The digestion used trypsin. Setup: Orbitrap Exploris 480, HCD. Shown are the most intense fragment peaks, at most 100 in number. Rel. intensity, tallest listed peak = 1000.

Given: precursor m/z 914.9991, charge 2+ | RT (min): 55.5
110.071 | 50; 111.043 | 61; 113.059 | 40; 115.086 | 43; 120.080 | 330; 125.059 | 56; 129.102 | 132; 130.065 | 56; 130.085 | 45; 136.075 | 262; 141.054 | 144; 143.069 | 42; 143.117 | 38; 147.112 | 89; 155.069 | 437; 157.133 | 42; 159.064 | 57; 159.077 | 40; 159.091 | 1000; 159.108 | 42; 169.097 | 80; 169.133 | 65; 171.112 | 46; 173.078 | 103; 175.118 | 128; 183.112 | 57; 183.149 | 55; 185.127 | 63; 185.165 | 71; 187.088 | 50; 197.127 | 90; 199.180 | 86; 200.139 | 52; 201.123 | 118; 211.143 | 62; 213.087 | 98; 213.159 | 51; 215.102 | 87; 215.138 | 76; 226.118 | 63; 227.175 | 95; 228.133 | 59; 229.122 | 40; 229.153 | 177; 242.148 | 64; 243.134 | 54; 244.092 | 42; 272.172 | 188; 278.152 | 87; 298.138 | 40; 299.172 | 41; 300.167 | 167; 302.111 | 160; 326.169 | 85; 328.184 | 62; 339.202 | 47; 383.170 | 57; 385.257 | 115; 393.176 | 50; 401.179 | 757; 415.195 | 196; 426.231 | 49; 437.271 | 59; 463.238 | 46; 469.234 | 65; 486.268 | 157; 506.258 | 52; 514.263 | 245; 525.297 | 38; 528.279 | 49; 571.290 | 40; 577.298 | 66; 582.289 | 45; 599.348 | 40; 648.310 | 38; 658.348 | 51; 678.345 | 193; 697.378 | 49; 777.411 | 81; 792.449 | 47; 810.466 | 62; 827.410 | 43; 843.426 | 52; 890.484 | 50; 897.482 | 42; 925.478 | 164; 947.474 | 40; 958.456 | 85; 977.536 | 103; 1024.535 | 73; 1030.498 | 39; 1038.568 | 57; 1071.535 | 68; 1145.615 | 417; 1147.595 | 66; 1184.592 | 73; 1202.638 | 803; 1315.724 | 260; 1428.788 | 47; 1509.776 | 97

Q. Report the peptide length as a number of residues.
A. It contains 17 residues.

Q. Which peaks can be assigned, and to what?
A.
- y1+, 147.112
- y2+, 278.152
- y3+, 393.176
- y4+, 506.258
- y5+, 577.298
- y6+, 678.345
- y7+, 777.411
- y8+, 890.484
- y9+, 977.536
- y11+, 1145.615
- y12+, 1202.638
- y13+, 1315.724
- y14+, 1428.788
- b2+, 215.102
- b3+, 401.179
- b4+, 514.263
- y1-H2O+, 129.102
- y1-NH3+, 130.085
- b3-H2O+, 383.170
- a4+, 486.268
- int IG-CO, 143.117
- int AL-CO, 157.133
- int AS, 159.077
- int PA, 169.097
- int IG, 171.112
- int SL-H2O, 183.112
- int AL, 185.127
- int LV-CO, 185.165
- int LI-CO, 199.180
- int SL, 201.123
- int LV, 213.159
- int GPA, 226.118
- int LI, 227.175
- int WL-CO, 272.172
- int WL, 300.167
- int DW, 302.111
- int IGPA, 339.202
- int DWL, 415.195
- int DWLI, 528.279
- Imm-W, 159.091

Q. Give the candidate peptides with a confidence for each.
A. VDWLIGPASLVTALDMK (0.99)

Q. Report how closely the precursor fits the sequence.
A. Referenced to the computed m/z of 914.9975, the error is +1.7 ppm.

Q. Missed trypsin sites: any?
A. None.